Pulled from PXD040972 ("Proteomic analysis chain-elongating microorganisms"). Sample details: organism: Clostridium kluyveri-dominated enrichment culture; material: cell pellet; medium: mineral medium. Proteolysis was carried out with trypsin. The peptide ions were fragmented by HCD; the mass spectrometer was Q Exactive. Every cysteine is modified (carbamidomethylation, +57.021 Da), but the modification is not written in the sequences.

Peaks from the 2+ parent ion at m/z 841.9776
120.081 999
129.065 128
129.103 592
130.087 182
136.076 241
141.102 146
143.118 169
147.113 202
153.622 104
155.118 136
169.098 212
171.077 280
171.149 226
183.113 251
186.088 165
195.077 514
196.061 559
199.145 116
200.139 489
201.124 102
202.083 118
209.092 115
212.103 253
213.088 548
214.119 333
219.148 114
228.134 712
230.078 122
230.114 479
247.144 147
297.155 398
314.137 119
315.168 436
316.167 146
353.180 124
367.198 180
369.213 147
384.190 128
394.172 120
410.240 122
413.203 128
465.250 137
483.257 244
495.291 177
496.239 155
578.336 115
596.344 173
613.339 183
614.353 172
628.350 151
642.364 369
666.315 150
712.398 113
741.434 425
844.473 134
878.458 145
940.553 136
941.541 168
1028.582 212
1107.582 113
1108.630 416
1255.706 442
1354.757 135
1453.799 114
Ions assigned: y2 +NP 230.11, y8 844.47, b2 +IN 228.13, b3 +S 315.17, b6 +LSV 614.35, b9 +KPT 940.55, b11 +PA 1108.63, b12 +F 1255.71, b12(2+) 628.35, b13 +V 1354.76, y2-18 212.10, y2-17 213.09, b3-18 297.16, b4-18 410.24, b6-18 596.34, a2 200.14, int. PAF 316.17, int. PTPA 367.20, int. PTPAFV 613.34, immonium F 120.08
Top hit: INSLSVKPTPAFVVNP [99%]
Modified residues: none
Molecular formula: C78H127N19O22
Calculated monoisotopic mass: 1681.9403 Da
Error: +0.2 ppm
Matched intensity: 44%